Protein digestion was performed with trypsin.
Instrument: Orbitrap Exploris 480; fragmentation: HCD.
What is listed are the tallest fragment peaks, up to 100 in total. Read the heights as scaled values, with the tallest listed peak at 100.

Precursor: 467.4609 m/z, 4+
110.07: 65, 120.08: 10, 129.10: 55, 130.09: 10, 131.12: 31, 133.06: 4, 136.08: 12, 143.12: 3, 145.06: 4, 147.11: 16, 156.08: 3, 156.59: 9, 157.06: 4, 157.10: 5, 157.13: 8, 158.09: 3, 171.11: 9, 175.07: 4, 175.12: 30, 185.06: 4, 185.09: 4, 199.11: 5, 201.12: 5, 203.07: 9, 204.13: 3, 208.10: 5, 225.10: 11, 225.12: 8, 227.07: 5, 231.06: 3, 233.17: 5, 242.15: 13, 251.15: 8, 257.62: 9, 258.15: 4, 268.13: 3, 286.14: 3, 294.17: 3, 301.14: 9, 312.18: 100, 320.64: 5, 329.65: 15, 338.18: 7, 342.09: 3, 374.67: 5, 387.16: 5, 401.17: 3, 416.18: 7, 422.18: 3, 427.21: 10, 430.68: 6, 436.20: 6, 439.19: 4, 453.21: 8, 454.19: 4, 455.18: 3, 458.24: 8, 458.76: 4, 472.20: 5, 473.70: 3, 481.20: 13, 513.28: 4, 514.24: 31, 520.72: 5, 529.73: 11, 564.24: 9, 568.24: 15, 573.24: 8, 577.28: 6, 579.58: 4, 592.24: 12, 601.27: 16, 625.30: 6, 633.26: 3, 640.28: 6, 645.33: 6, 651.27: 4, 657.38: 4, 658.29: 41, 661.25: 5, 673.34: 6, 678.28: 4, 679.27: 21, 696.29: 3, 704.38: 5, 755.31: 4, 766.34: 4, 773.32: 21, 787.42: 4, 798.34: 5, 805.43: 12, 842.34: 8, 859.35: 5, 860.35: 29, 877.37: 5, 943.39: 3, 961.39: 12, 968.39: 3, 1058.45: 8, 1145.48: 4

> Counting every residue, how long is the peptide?
17 residues long.

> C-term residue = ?
Arginine (R).

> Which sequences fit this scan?
LQDDLHSPTSDGSSDHR [0.99]

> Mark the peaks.
110.07 (immonium H) | 145.06 (internal GS) | 156.59 (y2^2) | 157.06 (internal SS-18) | 157.10 (internal SP-28) | 158.09 (y1-17) | 171.11 (internal PT-28) | 175.07 (internal SS) | 175.12 (y1) | 185.06 (internal SD-18) | 185.09 (internal SP) | 199.11 (internal PT) | 203.07 (internal SD) | 225.10 (internal HS) | 225.12 (b2-17) | 231.06 (internal DD) | 242.15 (b2) | 251.15 (internal LH) | 257.62 (y4^2) | 268.13 (internal SPT-18) | 286.14 (internal SPT) | 301.14 (y5^2) | 312.18 (y2) | 320.64 (y6-18^2) | 329.65 (y6^2) | 338.18 (internal LHS) | 387.16 (y7^2) | 401.17 (internal PTSD) | 427.21 (y3) | 430.68 (y8^2) | 439.19 (y16^4) | 453.21 (internal DLHS) | 455.18 (b4-17) | 472.20 (b4) | 481.20 (y9^2) | 514.24 (y4) | 520.72 (y10-18^2) | 529.73 (y10^2) | 564.24 (y11-18^2) | 573.24 (y11^2) | 601.27 (y5) | 633.26 (y12-17^2) | 640.28 (y6-18) | 658.29 (y6) | 755.31 (y7-18) | 773.32 (y7) | 842.34 (y8-18) | 860.35 (y8) | 877.37 (y16^2) | 943.39 (y9-18) | 961.39 (y9) | 1058.45 (y10) | 1145.48 (y11)